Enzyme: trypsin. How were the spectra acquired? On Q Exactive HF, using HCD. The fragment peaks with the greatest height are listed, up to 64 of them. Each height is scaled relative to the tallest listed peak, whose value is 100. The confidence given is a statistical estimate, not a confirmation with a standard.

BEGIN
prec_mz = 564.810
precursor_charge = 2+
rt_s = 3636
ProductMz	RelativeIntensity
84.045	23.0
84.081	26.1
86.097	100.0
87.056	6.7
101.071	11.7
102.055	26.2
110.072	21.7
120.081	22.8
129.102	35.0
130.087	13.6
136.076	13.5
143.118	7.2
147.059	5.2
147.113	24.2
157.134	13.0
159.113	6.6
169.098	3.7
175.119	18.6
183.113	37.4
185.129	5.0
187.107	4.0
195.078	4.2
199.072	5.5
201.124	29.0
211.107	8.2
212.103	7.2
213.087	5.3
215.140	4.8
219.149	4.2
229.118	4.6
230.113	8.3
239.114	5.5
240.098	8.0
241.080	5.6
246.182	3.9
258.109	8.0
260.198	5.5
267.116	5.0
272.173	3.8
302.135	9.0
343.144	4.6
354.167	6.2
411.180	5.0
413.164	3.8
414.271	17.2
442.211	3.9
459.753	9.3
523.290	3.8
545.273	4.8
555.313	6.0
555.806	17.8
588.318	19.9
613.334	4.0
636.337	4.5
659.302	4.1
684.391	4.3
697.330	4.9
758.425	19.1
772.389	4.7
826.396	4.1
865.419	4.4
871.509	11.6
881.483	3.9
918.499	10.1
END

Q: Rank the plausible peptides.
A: QELGIC[+71.0371]PAVK (0.90)

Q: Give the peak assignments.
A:
86.097	immonium L/I
129.102	y1-H2O
102.055	immonium E
84.081	immonium K-NH3
147.113	y1
84.045	immonium E-H2O
588.318	y5
758.425	y7
555.806	precursor-H2O^2+
414.271	y4
130.087	y1-NH3
101.071	a1
871.509	y8
230.113	a2
240.098	b2-H2O
258.109	b2
354.167	b3-NH3
241.080	b2-NH3
697.330	b6-H2O
343.144	internal-C[+71.0371]PA
865.419	b8-H2O
246.182	y2
442.211	internal-GIC[+71.0371]P
523.290	b5-H2O

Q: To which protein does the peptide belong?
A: Multifunctional protein CAD (CAD, P27708), residues 892 to 901.

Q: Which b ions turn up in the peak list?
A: b2.

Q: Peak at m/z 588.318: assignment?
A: That peak, m/z 588.318, is y5: the last 5 residues (CPAVK), charge 1+.